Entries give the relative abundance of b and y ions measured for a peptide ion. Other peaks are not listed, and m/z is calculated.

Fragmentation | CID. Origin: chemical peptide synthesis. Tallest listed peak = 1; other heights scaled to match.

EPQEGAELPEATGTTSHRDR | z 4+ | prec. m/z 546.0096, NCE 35
175.119: 0.010 y1
195.107: 0.003 y4(3+)
224.117: 0.001 y5(3+)
227.103: 0.017 b2
257.800: 0.094 y6(3+)
290.146: 0.003 y2
291.483: 0.002 y7(3+)
292.157: 0.001 y4(2+)
310.490: 0.002 y8(3+)
335.673: 0.002 y5(2+)
344.172: 0.008 y9(3+)
355.161: 0.005 b3
367.851: 0.008 y10(3+)
386.196: 0.006 y6(2+)
410.866: 0.009 y11(3+)
436.720: 0.009 y7(2+)
443.216: 1.000 y12(3+)
446.247: 0.008 y3
465.231: 0.076 y8(2+)
480.911: 0.123 y13(3+)
484.204: 0.013 b4
515.755: 0.078 y9(2+)
523.925: 0.117 y14(3+)
541.225: 0.003 b5
551.273: 0.009 y10(2+)
566.612: 0.438 y16(3+)
583.306: 0.009 y4
612.262: 0.013 b6
615.795: 0.076 y11(2+)
631.298: 0.013 b18(3+)
652.312: 0.071 y18(3+)
664.321: 0.684 y12(2+)
670.338: 0.007 y5
684.663: 0.008 y19(3+)
720.863: 0.026 y13(2+)
741.305: 0.103 b7
771.386: 0.004 y6
785.384: 0.031 y14(2+)
820.903: 0.002 y15(2+)
849.414: 0.007 y16(2+)
854.389: 0.140 b8
868.392: 0.001 b17(2+)
872.433: 0.007 y7
929.455: 0.001 y8
946.443: 0.001 b18(2+)
977.964: 0.001 y18(2+)
1080.484: 0.003 b10
1151.521: 0.001 b11

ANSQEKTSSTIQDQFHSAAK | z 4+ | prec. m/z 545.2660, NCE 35
186.087: 0.044 b2
218.150: 0.003 y2
220.787: 0.003 y6(3+)
257.143: 0.006 y5(2+)
263.473: 0.001 y7(3+)
273.119: 0.013 b3
289.187: 0.002 y3
301.815: 0.001 y8(3+)
329.661: 0.008 b6(2+)
330.677: 0.007 y6(2+)
344.502: 0.015 y9(3+)
376.219: 0.011 y4
380.185: 0.015 b7(2+)
382.196: 0.029 y10(3+)
394.706: 0.015 y7(2+)
401.178: 0.024 b4
415.879: 0.074 y11(3+)
423.701: 0.046 b8(2+)
444.890: 0.057 y12(3+)
452.220: 0.046 y8(2+)
467.217: 0.019 b9(2+)
473.900: 0.034 y13(3+)
507.583: 0.090 y14(3+)
513.278: 0.041 y5
516.249: 0.245 y9(2+)
530.221: 0.069 b5
550.281: 0.004 y15(3+)
572.791: 0.234 y10(2+)
574.283: 0.052 b11(2+)
593.295: 0.057 y16(3+)
601.615: 0.003 b16(3+)
623.315: 0.211 y11(2+)
635.982: 0.106 y17(3+)
638.312: 0.018 b12(2+)
654.305: 0.012 b18(3+)
658.315: 0.028 b6
660.346: 0.056 y6
664.992: 1.000 y18(3+)
666.831: 0.260 y12(2+)
677.984: 0.008 b19(3+)
695.826: 0.025 b13(2+)
703.007: 0.140 y19(3+)
710.347: 0.133 y13(2+)
759.363: 0.018 b7
759.855: 0.007 b14(2+)
760.871: 0.057 y14(2+)
788.405: 0.011 y7
824.918: 0.006 y15(2+)
833.389: 0.004 b15(2+)
846.395: 0.026 b8
889.439: 0.003 y16(2+)
903.432: 0.008 y8
933.427: 0.010 b9
945.435: 0.002 b17(2+)
1016.472: 0.003 b19(2+)
1031.490: 0.004 y9
1034.475: 0.002 b10
1144.575: 0.001 y10

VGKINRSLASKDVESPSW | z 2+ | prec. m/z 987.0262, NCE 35
285.192: 0.004 b3
292.129: 0.078 y2
389.182: 0.594 y3
398.276: 0.048 b4
470.290: 0.013 b9(2+)
476.214: 0.312 y4
512.319: 0.026 b5
513.806: 0.003 b10(2+)
517.743: 0.002 y9(2+)
553.262: 0.006 y10(2+)
577.854: 0.031 b11(2+)
605.257: 0.036 y5
609.804: 0.017 y11(2+)
635.367: 0.045 b12(2+)
653.320: 0.008 y12(2+)
668.420: 0.147 b6
684.902: 0.148 b13(2+)
704.325: 0.137 y6
731.370: 0.011 y13(2+)
749.423: 0.382 b14(2+)
755.452: 0.064 b7
788.392: 0.037 y14(2+)
792.939: 0.877 b15(2+)
819.352: 0.060 y7
841.465: 0.182 b16(2+)
844.934: 0.100 y15(2+)
868.536: 0.402 b8
884.981: 0.642 b17(2+)
908.981: 0.132 y16(2+)
937.492: 0.079 y17(2+)
939.573: 0.703 b9
947.447: 0.245 y8
1026.605: 0.184 b10
1034.479: 0.345 y9
1105.516: 0.219 y10
1154.700: 0.882 b11
1218.600: 0.038 y11
1269.727: 1.000 b12
1305.632: 0.076 y12
1368.796: 0.462 b13
1461.733: 0.055 y13
1497.838: 0.799 b14
1575.776: 0.060 y14
1584.870: 0.436 b15
1688.860: 0.021 y15
1816.955: 0.001 y16

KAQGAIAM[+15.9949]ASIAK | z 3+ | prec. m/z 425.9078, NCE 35
147.113: 0.074 y1
164.603: 0.003 b3(2+)
166.121: 0.007 y3(2+)
200.139: 0.049 b2
209.637: 0.003 y4(2+)
218.150: 0.091 y2
228.632: 0.034 b5(2+)
245.155: 0.015 y5(2+)
285.174: 0.107 b6(2+)
318.673: 0.292 y6(2+)
320.692: 0.403 b7(2+)
328.198: 0.104 b3
331.234: 0.092 y3
354.191: 1.000 y7(2+)
385.219: 0.183 b4
394.210: 0.750 b8(2+)
410.733: 0.314 y8(2+)
418.266: 0.404 y4
429.729: 0.001 b9(2+)
456.257: 0.624 b5
473.245: 0.089 b10(2+)
474.763: 0.128 y10(2+)
489.303: 0.643 y5
529.787: 0.110 b11(2+)
565.305: 0.214 b12(2+)
569.341: 0.715 b6
574.311: 0.069 y12(2+)
636.339: 0.621 y6
640.378: 0.219 b7
707.376: 0.427 y7
787.413: 0.019 b8
820.460: 0.024 y8
858.450: 0.003 b9
945.482: 0.006 b10
948.518: 0.001 y10

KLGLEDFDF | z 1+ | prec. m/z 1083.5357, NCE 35
412.292: 0.034 b4
428.182: 0.009 y3
541.334: 0.109 b5
543.209: 0.016 y4
656.361: 0.322 b6
672.251: 0.029 y5
785.335: 0.080 y6
803.430: 0.295 b7
842.357: 0.039 y7
918.457: 1.000 b8
955.441: 0.120 y8

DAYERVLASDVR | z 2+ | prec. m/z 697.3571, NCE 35
274.187: 0.754 y2
350.135: 0.004 b3
367.677: 0.001 b6(2+)
380.222: 0.001 y7(2+)
389.214: 0.005 y3
424.219: 0.001 b7(2+)
458.272: 0.058 y8(2+)
476.246: 0.011 y4
479.177: 0.003 b4
503.254: 0.003 b9(2+)
547.283: 0.031 y5
560.767: 0.001 b10(2+)
604.325: 0.013 y10(2+)
610.301: 0.001 b11(2+)
635.278: 0.023 b5
639.844: 0.510 y11(2+)
660.367: 0.046 y6
734.347: 0.010 b6
759.436: 0.042 y7
847.431: 0.027 b7
915.537: 0.001 y8
918.468: 0.024 b8
1005.500: 0.217 b9
1044.580: 0.001 y9
1120.527: 1.000 b10
1207.643: 0.001 y10
1219.595: 0.037 b11

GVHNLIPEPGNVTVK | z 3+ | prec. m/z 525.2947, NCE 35
157.097: 0.001 b2
246.181: 0.002 y2
261.145: 0.010 b5(2+)
294.156: 0.005 b3
309.184: 0.021 y6(2+)
317.687: 0.143 b6(2+)
347.229: 0.001 y3
357.711: 0.281 y7(2+)
366.214: 0.024 b7(2+)
408.199: 0.003 b4
422.232: 0.010 y8(2+)
430.735: 0.239 b8(2+)
470.759: 1.000 y9(2+)
479.261: 0.013 b9(2+)
521.283: 0.003 b5
560.340: 0.004 y5
614.328: 0.002 b12(2+)
617.362: 0.025 y6
634.367: 0.542 b6
709.394: 0.001 y13(2+)
714.386: 0.256 b14(2+)
714.414: 0.256 y7
731.420: 0.001 b7
758.928: 0.001 y14(2+)
843.457: 0.007 y8
860.462: 0.087 b8
940.510: 0.163 y9
1166.678: 0.001 y11

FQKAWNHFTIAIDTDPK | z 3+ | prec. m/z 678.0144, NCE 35
238.137: 0.004 b4(2+)
244.166: 0.200 y2
276.134: 0.064 b2
288.137: 0.016 y5(2+)
331.176: 0.016 b5(2+)
359.193: 0.019 y3
380.198: 0.022 y7(2+)
388.198: 0.023 b6(2+)
404.229: 0.043 b3
456.727: 0.103 b7(2+)
460.240: 0.110 y4
475.266: 0.098 b4
487.264: 0.045 y9(2+)
530.262: 0.083 b8(2+)
575.267: 0.085 y5
580.785: 0.162 b9(2+)
629.327: 0.269 y11(2+)
637.327: 0.307 b10(2+)
661.346: 0.432 b5
686.349: 0.061 y12(2+)
688.351: 0.070 y6
729.388: 0.148 b12(2+)
759.388: 0.168 y7
779.388: 0.224 y13(2+)
786.902: 0.193 b13(2+)
814.907: 0.152 y14(2+)
837.425: 0.156 b14(2+)
872.472: 0.112 y8
878.954: 0.203 y15(2+)
894.939: 1.000 b15(2+)
912.448: 0.060 b7
942.984: 0.069 y16(2+)
943.465: 0.098 b16(2+)
973.520: 0.154 y9
1059.516: 0.029 b8
1120.589: 0.024 y10
1160.564: 0.021 b9
1257.647: 0.021 y11
1273.648: 0.021 b10
1344.685: 0.013 b11

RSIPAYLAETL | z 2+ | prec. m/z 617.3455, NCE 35
233.150: 0.133 y2
244.140: 0.021 b2
263.161: 0.003 b5(2+)
357.224: 0.121 b3
362.192: 0.039 y3
401.235: 0.050 b7(2+)
433.229: 0.077 y4
436.753: 0.080 b8(2+)
454.277: 0.009 b4
501.274: 0.313 b9(2+)
525.314: 0.053 b5
546.313: 0.091 y5
551.798: 1.000 b10(2+)
688.378: 0.118 b6
709.377: 0.045 y6
780.414: 0.003 y7
801.462: 0.254 b7
872.499: 0.159 b8
877.467: 0.117 y8
990.551: 0.029 y9
1001.541: 0.250 b9
1102.589: 0.030 b10

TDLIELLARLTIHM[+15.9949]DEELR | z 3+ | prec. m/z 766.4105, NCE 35
217.082: 0.006 b2
288.203: 0.127 y2
330.166: 0.109 b3
331.161: 0.020 y5(2+)
404.679: 0.002 y6(2+)
417.246: 0.022 y3
443.250: 0.044 b4
473.208: 0.107 y7(2+)
513.303: 0.026 b9(2+)
529.750: 0.043 y8(2+)
546.288: 0.071 y4
569.845: 0.013 b10(2+)
572.293: 0.039 b5
580.274: 0.022 y9(2+)
620.369: 0.032 b11(2+)
636.816: 0.062 y10(2+)
661.315: 0.057 y5
676.911: 0.014 b12(2+)
685.377: 0.048 b6
714.867: 0.085 y11(2+)
745.440: 1.000 b13(2+)
750.385: 0.231 y12(2+)
798.461: 0.026 b7
806.927: 0.230 y13(2+)
808.351: 0.137 y6
863.469: 0.249 y14(2+)
869.498: 0.025 b8
876.472: 0.081 b15(2+)
927.991: 0.633 y15(2+)
940.993: 0.029 b16(2+)
945.409: 0.102 y7
984.533: 0.282 y16(2+)
1005.514: 0.371 b17(2+)
1025.599: 0.033 b9
1041.075: 0.108 y17(2+)
1058.494: 0.048 y8
1062.056: 0.030 b18(2+)
1098.588: 0.019 y18(2+)
1138.683: 0.024 b10
1159.541: 0.020 y9
1239.731: 0.040 b11
1272.625: 0.006 y10
1352.815: 0.074 b12
1489.874: 0.005 b13
1854.974: 0.001 y15

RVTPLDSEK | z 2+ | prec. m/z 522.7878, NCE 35
147.113: 0.013 y1
227.642: 0.029 b4(2+)
256.177: 0.087 b2
276.155: 0.037 y2
284.184: 0.032 b5(2+)
296.153: 0.005 y5(2+)
341.698: 0.027 b6(2+)
357.224: 0.146 b3
363.187: 0.701 y3
385.214: 0.069 b7(2+)
395.203: 0.271 y7(2+)
444.737: 0.573 y8(2+)
449.735: 0.008 b8(2+)
454.277: 0.033 b4
478.214: 0.114 y4
567.361: 0.110 b5
591.298: 0.005 y5
682.388: 1.000 b6
688.351: 0.170 y6
769.420: 0.179 b7
789.399: 0.215 y7
888.467: 0.057 y8
898.463: 0.633 b8